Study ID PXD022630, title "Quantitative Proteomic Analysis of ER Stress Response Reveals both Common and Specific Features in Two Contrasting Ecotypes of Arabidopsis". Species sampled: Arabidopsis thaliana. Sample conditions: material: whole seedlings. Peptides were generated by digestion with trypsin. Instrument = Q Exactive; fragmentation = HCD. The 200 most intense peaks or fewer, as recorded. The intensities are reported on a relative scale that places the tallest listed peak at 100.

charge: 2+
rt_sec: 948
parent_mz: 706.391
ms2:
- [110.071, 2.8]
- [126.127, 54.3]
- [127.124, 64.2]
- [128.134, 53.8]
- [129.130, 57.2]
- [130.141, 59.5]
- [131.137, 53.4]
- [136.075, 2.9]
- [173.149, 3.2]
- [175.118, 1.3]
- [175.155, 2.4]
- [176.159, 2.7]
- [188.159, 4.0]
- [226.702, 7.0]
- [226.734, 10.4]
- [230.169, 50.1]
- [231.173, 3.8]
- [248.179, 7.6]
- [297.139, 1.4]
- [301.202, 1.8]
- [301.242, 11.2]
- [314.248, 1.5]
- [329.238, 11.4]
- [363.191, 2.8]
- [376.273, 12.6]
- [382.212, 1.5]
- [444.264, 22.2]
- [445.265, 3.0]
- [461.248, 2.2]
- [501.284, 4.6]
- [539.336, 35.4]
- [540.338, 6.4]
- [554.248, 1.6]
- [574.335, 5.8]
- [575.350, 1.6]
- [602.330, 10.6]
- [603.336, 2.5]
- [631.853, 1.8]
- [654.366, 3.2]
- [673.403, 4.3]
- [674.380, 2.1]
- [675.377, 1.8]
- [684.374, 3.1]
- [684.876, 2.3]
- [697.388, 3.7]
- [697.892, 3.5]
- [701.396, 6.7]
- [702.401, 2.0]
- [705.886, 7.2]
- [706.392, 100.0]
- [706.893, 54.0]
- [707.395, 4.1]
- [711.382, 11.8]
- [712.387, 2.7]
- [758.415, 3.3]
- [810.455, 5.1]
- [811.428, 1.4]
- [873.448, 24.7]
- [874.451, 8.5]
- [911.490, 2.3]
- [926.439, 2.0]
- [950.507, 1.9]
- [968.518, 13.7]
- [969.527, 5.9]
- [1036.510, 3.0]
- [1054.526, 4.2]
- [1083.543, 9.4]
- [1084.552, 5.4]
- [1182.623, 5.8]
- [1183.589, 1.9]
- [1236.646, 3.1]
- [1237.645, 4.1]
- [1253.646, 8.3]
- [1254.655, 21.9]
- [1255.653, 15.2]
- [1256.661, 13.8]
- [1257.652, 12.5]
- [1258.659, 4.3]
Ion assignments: 376.273 y1, 539.336 y2, 654.366 y3, 711.382 y4, 810.455 y5, 911.490 y6, 968.518 y7, 1083.543 y8, 329.238 b1, 444.264 b2, 501.284 b3, 602.330 b4, 701.396 b5, 758.415 b6, 873.448 b7, 1036.510 b8, 950.507 y7-H2O, 301.242 a1, 574.335 a4, 673.403 a5, 697.388 prec-H2O²⁺, 706.392 prec²⁺, 136.075 Imm-Y, 230.169 intact tag, 126.127 reporter, 127.124 reporter, 128.134 reporter, 129.130 reporter, 130.141 reporter, 131.137 reporter, 231.173 intact tag iso1, 445.265 b2 iso1, 540.338 y2 iso1, 603.336 b4 iso1, 697.892 prec-H2O²⁺ iso1, 702.401 b5 iso1, 706.893 prec²⁺ iso1, 707.395 prec²⁺ iso2, 712.387 y4 iso1, 874.451 b7 iso1, 969.527 y7 iso1, 1084.552 y8 iso1
Candidate peptides: {"[+229.1629]-VDGTVGDYK[+229.1629]": 0.99}
Chemical formula: C57[13C]8H104N12[15N]2O20
Calculated mass: 1410.7760 Da
Bonds covered: 8 of 8
Precursor neutral mass: 1410.767 Da
Order taken from the database: none